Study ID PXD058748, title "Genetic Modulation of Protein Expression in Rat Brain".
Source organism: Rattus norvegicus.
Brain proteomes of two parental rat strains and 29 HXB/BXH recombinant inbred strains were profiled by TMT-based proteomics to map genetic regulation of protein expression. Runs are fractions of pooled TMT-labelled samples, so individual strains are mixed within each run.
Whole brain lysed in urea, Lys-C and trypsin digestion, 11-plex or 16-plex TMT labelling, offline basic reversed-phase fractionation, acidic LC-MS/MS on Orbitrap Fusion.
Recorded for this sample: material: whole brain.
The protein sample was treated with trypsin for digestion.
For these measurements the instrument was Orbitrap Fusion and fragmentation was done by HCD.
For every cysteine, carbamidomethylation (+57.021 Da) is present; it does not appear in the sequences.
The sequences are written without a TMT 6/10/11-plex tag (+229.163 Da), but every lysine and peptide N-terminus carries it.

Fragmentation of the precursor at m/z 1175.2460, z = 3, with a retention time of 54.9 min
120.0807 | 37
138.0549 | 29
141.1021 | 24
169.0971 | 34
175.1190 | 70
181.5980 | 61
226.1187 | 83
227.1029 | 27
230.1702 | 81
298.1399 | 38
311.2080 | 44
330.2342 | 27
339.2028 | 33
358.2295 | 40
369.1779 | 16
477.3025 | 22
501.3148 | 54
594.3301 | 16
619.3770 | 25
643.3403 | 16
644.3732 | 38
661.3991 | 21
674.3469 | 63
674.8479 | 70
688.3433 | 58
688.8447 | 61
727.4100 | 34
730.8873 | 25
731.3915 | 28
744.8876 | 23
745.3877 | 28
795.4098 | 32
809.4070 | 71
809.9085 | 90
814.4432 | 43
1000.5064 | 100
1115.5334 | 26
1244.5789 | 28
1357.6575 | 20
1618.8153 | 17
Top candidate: QFRPPM[Oxidation]GGYCLEFPAGLIEDGESPEAAALR
Reliability: probable, 90%
Modified residues: oxidation on M6 | Theoretical neutral mass: 3522.7115 Da | Precursor mass error: +1.3 ppm | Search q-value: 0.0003 | From protein: ADP-sugar pyrophosphatase (Nudt5, Q6AY63) | Species: Rattus norvegicus | Residues the ladder does not order: F2-R3, P4-L17, G21-E22, P24-E25, A26-L29
Fragment annotation: y10 1000.5064; int PAG 226.1187; whole tag 230.1702; y1 175.1190; y5 501.3148; y8 814.4432; b1 358.2295; b3-NH3 644.3732; int PEA 298.1399; F immonium 120.0807; y7 727.4100; int PAGL 339.2028; y12 1244.5789; a1 330.2342; y11 1115.5334; a2 477.3025; b3 661.3991; y13 1357.6575; int PEAA 369.1779